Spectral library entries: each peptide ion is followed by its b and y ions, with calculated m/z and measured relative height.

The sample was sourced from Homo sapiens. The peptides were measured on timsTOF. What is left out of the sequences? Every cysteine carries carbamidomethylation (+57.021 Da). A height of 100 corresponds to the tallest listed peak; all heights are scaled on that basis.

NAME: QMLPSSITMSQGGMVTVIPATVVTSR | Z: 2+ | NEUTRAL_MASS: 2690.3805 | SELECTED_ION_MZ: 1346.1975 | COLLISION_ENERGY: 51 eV
# Product m/z | int | ion
561.336 | 100 | y5
662.383 | 29 | y6
830.473 | 90 | y8
858.439 | 66 | b8
943.557 | 98 | y9
1143.673 | 43 | y11
$$$$

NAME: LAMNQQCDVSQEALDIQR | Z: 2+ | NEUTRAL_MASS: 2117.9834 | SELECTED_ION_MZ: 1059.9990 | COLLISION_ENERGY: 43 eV
# Product m/z | int | ion
416.262 | 100 | y3
531.289 | 43 | y4
644.373 | 93 | y5
686.329 | 33 | b6
715.410 | 20 | y6
844.452 | 39 | y7
961.387 | 60 | b8
972.511 | 43 | y8
1059.543 | 43 | y9
1060.455 | 19 | b9
1273.638 | 21 | y11
1404.588 | 43 | b12
$$$$

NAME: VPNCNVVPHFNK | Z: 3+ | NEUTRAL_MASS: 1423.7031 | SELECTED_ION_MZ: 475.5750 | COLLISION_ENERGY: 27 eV
# Product m/z | int | ion
261.156 | 29 | y2
321.672 | 74 | y5^2+
371.206 | 61 | y6^2+
408.224 | 66 | y3
471.202 | 26 | b4
477.761 | 45 | y8^2+
545.283 | 40 | y4
557.777 | 41 | y9^2+
585.245 | 25 | b5
614.798 | 56 | y10^2+
642.336 | 100 | y5
663.325 | 30 | y11^2+
684.313 | 19 | b6
741.404 | 27 | y6
783.382 | 31 | b7
840.473 | 24 | y7
954.516 | 65 | y8
1114.546 | 16 | y9
$$$$

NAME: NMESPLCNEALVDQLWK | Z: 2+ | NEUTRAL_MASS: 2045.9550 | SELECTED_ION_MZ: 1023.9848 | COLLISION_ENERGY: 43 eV
# Product m/z | int | ion
246.091 | 47 | b2
333.192 | 30 | y2
375.133 | 84 | b3
446.276 | 54 | y3
462.165 | 100 | b4
574.335 | 49 | y4
672.302 | 43 | b6
689.362 | 89 | y5
788.430 | 43 | y6
832.333 | 38 | b7
901.514 | 52 | y7
946.376 | 37 | b8
972.551 | 68 | y8
1075.418 | 48 | b9
1101.594 | 27 | y9
1146.455 | 41 | b10
1215.637 | 23 | y10
1358.608 | 27 | b12
1375.667 | 28 | y11
1473.635 | 18 | b13
1488.752 | 38 | y12
1585.804 | 37 | y13
$$$$

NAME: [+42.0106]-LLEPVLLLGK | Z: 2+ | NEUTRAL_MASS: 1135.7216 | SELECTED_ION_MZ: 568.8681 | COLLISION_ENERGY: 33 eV
# Product m/z | int | ion
269.186 | 25 | b2
317.218 | 30 | y3
398.229 | 22 | b3
430.302 | 34 | y4
543.386 | 37 | y5
642.455 | 26 | y6
707.434 | 38 | b6
739.508 | 100 | y7
820.518 | 15 | b7
868.550 | 47 | y8
981.634 | 17 | y9
$$$$